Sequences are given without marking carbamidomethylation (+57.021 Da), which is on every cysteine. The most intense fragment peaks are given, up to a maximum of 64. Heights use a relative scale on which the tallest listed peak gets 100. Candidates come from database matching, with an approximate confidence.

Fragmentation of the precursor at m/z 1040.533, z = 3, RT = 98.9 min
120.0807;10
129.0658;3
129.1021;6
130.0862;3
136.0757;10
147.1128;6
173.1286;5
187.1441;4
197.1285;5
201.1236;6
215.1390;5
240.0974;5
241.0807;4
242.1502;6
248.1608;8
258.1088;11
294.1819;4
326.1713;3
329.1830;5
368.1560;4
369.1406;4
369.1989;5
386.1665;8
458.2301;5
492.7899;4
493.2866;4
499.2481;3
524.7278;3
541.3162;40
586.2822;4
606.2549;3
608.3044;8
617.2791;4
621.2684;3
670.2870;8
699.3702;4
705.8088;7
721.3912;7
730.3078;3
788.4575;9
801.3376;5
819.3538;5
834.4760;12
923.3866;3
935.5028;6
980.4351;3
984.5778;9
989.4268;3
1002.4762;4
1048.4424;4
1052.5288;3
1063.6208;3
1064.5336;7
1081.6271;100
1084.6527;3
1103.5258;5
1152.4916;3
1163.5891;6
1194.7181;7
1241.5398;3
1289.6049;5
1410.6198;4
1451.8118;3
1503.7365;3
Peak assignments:
129.10,y1-18
130.09,y1-17
136.08,imm Y
147.11,y1
173.13,internal SL-28
187.14,a2
197.13,b2-18
201.12,internal SL
215.14,b2
240.10,internal QE-18
242.15,internal LQ
248.16,y2
258.11,internal QE
294.18,internal PPV
326.17,b3-18
329.18,internal SLQ
368.16,internal QEQ-18
386.17,internal QEQ
492.79,y9^2
493.29,y9^2+i
499.25,internal LQEQ
541.32,y10^2
608.30,internal PPVAQD
617.28,b6
730.31,b7-18
788.46,y7
819.35,b8
984.58,y9
989.43,b10-18
1063.62,y10-18
1081.63,y10
1152.49,b11-18
1194.72,y11
1241.54,b12
1451.81,y13
Possible sequences: {"LTESADMASTYAVSLQEQLPPVAQDLITK": "highly likely"}
Mods: none; Intensity explained: 69%; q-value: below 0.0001; From protein: Apolipoprotein A-IV (A0A8C4DD04); Residues: 98-126; Precursor neutral mass: 3118.577 Da; Order not shown by the fragments: L1-T2, E3-D6, M7-A8, S9-A12, V13-Q16, E17-Q18, P21-V22, A23-I27

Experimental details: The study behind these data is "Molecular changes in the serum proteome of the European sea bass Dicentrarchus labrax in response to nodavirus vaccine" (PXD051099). The origin of the sample is Dicentrarchus labrax. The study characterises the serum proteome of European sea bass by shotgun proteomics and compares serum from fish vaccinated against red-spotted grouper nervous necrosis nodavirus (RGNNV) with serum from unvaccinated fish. Digested with trypsin. Instrument for these spectra: Orbitrap Exploris 480.